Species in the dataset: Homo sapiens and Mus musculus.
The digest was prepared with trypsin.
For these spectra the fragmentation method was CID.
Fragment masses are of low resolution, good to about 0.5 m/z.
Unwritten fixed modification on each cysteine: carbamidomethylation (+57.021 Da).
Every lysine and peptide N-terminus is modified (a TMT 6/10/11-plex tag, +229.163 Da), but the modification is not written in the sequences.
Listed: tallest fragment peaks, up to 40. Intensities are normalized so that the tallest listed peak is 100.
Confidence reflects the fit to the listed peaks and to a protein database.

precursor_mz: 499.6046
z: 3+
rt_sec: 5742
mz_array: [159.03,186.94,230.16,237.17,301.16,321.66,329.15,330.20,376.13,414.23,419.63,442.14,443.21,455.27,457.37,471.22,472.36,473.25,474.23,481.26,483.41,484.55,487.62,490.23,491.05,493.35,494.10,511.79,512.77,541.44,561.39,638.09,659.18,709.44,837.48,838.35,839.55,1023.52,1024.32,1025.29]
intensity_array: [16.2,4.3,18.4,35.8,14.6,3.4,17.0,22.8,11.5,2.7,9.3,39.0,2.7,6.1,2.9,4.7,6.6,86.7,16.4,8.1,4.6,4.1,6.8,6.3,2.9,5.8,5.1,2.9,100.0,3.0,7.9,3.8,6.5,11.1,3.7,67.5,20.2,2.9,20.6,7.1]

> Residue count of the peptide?
Peptide length = 9 residues.

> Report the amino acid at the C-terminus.
Residue: lysine (K).

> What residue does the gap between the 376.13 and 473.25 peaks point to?
The gap amounts to 97.12; the matching residue is proline (P) at residue mass 97.05.

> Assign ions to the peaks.
- 376.13: y1 +K
- 473.25: y2 +P
- 237.17: y2^2
- 659.18: y3 +W
- 330.20: y3^2
- 638.09: b4
- 709.44: b5 +A
- 838.35: b6 +E
- 419.63: b6^2
- 1024.32: b7 +W
- 512.77: b7^2
- 561.39: b8^2 +P
- 455.27: y2-18
- 159.03: Imm-W
- 474.23: y2 13C
- 1025.29: b7 13C

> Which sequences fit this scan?
GMYGAEWPK
Probability: 99%

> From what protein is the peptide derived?
Glycolipid transfer protein (Gltp, Q9JL62, Mus musculus), residues 79 to 87.